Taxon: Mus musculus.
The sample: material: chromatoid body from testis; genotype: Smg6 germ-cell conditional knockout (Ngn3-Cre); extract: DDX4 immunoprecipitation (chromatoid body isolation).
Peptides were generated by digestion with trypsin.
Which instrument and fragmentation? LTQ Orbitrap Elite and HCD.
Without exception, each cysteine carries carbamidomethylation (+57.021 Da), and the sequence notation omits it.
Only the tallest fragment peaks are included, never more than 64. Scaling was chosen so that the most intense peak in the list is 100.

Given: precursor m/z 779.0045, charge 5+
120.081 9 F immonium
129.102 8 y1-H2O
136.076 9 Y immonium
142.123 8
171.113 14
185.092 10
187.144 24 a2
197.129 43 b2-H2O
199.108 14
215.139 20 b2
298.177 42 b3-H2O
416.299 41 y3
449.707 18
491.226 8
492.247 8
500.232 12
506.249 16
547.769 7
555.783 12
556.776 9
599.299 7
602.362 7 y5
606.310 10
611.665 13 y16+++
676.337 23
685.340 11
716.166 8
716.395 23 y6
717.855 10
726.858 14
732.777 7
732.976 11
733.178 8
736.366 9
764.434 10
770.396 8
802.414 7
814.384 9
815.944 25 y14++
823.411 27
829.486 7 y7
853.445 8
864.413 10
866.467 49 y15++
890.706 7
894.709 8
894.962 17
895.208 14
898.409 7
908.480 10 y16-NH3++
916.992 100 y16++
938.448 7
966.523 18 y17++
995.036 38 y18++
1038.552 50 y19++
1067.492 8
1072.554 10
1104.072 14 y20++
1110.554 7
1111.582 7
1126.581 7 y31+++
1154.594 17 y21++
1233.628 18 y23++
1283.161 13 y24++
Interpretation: LTTPTYGDLNHLVSATMSGVTTSLRFP(ox)GQLNADLRK 90%
Chemical formula: C169H276N48O55S | Monoisotopic mass: 3889.9996 Da | Bonds covered: 16 of 35 | Observed mass: 3889.986 Da | Stretches of unproven order: L1-T2, T3-T5, Y6-L12, S14-A15, S23-Q29, A32-D33, L34-K36